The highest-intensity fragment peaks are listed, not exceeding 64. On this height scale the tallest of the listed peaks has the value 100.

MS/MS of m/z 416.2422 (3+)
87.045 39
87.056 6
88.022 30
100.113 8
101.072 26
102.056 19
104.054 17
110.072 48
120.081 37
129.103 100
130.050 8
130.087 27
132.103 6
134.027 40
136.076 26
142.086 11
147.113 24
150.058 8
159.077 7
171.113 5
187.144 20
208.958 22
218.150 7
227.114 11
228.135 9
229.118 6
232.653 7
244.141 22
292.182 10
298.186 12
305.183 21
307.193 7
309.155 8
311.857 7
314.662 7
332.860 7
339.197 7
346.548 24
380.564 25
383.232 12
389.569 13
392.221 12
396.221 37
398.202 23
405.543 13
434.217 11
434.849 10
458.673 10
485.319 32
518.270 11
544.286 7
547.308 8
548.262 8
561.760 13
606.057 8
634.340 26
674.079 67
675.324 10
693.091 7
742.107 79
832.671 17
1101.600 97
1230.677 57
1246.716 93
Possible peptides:
1. SRIKQSELSAK 90%
Monoisotopic mass: 1245.7041 Da | Precursor error: +0.5 ppm | Share of listed intensity explained: 31% | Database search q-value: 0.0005 | Species: Homo sapiens | Observed mass: 1245.705 Da | Order not fixed by the main ion series: S1-R2, I3-K4, E7-L8
Assigned peaks: 129.103 y1-H2O | 1246.716 precursor | 485.319 b4 | 130.087 y1-NH3 | 101.072 immonium Q | 634.340 y6 | 147.113 y1 | 244.141 b2 | 305.183 y3 | 102.056 immonium E | 298.186 b5-H2O²⁺ | 227.114 b2-NH3 | 547.308 y5 | 307.193 b5²⁺ | 218.150 y2

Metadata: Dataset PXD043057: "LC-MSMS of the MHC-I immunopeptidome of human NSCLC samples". Source organism: Homo sapiens. Conditions of this sample: material: lung tumor tissue; clinical group: non-small cell lung carcinoma; extract: MHC class I immunoprecipitation (W6/32), eluted peptides. A protease was not used on the sample before the peptides were measured. Spectra were acquired on orbitrap.